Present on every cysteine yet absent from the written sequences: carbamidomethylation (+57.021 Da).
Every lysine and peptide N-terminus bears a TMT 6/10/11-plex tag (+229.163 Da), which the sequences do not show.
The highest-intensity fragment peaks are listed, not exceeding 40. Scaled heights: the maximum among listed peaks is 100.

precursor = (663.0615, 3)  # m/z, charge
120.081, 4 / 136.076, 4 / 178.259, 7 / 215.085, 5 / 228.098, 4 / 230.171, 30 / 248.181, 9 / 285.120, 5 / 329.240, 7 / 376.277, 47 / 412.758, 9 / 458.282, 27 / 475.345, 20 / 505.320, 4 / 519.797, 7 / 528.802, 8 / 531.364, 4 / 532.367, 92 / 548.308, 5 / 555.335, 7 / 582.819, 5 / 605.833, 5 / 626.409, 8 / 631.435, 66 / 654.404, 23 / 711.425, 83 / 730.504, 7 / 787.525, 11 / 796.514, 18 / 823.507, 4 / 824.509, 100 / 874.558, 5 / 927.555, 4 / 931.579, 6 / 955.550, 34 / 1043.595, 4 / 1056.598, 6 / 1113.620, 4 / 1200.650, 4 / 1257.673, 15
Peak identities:
376.277 y1
475.345 y2
532.367 y3
631.435 y4
730.504 y5
787.525 y6
874.558 y7
931.579 y8
329.240 b1
458.282 b2
555.335 b3
654.404 b4
711.425 b5
824.509 b6
955.550 b7
1056.598 b8
1113.620 b9
1200.650 b10
1257.673 b11
626.409 a4
796.514 a6
927.555 a7
230.171 whole tag
Possible sequences: {"VEPVGLMTGSGVVGVK": "very strong, 99%"}
Formula: C83[13C]8H157N19[15N]2O25S
Precursor mass error: +1.9 ppm
Matched intensity: 87%
Backbone bonds with an ion: 15 of 15
Precursor neutral mass: 1986.163 Da

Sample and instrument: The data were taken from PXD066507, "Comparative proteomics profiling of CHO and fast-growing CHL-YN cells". The sample analysed here came from Cricetulus griseus. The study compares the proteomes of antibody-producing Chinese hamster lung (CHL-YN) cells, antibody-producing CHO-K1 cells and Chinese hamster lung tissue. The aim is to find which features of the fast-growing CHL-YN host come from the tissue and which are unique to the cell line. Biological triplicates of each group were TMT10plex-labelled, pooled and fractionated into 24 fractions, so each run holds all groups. Proteolysis: trypsin. Data were collected with HCD fragmentation on Orbitrap Fusion Lumos.